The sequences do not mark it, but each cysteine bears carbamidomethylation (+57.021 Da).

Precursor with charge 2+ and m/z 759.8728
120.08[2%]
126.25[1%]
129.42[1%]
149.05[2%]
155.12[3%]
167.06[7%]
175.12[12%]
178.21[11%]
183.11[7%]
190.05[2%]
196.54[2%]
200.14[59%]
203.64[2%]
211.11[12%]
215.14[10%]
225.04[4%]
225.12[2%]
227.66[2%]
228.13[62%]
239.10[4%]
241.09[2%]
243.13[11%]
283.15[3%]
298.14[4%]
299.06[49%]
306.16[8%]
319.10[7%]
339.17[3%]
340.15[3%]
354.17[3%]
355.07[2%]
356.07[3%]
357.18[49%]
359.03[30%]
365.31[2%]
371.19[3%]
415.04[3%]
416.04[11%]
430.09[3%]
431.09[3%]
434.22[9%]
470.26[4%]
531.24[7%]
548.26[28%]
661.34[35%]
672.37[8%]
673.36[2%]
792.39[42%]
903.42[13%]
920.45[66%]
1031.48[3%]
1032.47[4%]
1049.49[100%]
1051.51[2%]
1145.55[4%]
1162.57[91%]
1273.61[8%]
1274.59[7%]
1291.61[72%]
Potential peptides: {"NLELEQMLNQMR": "99%"}
Chemical formula: C62H107N19O21S2; Monoisotopic mass: 1517.7330 Da; Error: -1.3 ppm; Cleavages seen: 10 of 11; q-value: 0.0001; From protein: Rab GTPase-binding effector protein 1 isoform X1 (LOC113502180, A0A7E5WFD3); Location: 114-125; Residues the ladder does not order: N1-L2
Fragment assignments: y1 (175.12) | a2 (200.14) | b2-NH3 (211.11) | internal LE-CO (215.14) | internal LE-H2O (225.12) | b2 (228.13) | internal LE (243.13) | y2 (306.16) | b3-H2O (339.17) | b3-NH3 (340.15) | b3 (357.18) | internal LEQ (371.19) | y3 (434.22) | b4 (470.26) | y4-NH3 (531.24) | y4 (548.26) | y5 (661.34) | y6 (792.39) | y7-NH3 (903.42) | y7 (920.45) | y8-H2O (1031.48) | y8 (1049.49) | y9-NH3 (1145.55) | y9 (1162.57) | y10-H2O (1273.61) | y10-NH3 (1274.59) | y10 (1291.61)

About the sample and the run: The study's record names Spodoptera frugiperda and Trichoplusia ni. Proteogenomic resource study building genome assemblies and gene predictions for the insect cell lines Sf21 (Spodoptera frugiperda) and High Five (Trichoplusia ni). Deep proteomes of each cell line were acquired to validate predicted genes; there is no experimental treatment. Sample conditions: strain: High Five; material: cells; extract: tryptic peptides, high pH reversed-phase prefractionated; method: MaxQuant Andromeda peak list, HCD FTMS. The digestion used trypsin. Multiply charged fragments may be listed at their singly charged m/z, since the data were charge-deconvoluted.